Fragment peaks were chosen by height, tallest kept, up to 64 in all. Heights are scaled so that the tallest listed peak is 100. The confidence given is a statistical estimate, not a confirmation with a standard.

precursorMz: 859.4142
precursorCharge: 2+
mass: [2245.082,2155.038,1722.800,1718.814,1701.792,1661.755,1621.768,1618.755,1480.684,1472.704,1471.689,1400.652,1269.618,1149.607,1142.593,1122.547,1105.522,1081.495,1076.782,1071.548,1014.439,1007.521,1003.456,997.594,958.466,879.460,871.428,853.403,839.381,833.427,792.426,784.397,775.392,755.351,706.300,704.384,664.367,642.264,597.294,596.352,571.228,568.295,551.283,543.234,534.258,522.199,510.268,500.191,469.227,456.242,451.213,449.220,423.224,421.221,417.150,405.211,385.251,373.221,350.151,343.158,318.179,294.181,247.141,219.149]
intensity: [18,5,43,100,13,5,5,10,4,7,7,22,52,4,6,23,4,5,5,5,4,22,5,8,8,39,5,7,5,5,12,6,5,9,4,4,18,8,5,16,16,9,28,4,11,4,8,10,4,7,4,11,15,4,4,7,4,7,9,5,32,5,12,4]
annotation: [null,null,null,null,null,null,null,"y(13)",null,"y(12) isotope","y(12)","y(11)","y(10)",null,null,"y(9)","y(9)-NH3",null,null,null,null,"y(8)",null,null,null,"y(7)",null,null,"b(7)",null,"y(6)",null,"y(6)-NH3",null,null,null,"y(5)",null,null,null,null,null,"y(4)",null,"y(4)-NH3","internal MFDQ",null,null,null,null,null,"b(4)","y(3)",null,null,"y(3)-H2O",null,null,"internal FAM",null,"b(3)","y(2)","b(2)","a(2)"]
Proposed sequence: VFAMFDQSQIQEFK
Est. probability: 99%
Calculated mass: 1716.8181 Da | Precursor mass error: -2.5 ppm | Bond coverage: 12 of 13 | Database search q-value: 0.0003 | Observed mass: 1716.814 Da | Order not fixed by the main ion series: F13-K14

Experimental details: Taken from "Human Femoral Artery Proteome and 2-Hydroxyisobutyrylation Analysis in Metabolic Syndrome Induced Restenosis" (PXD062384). Sample source (organism): Homo sapiens. Proteolysis was carried out with trypsin. The instrument used was timsTOF Pro. Fragment peaks have been charge-reduced to 1+ wherever their charge could be determined.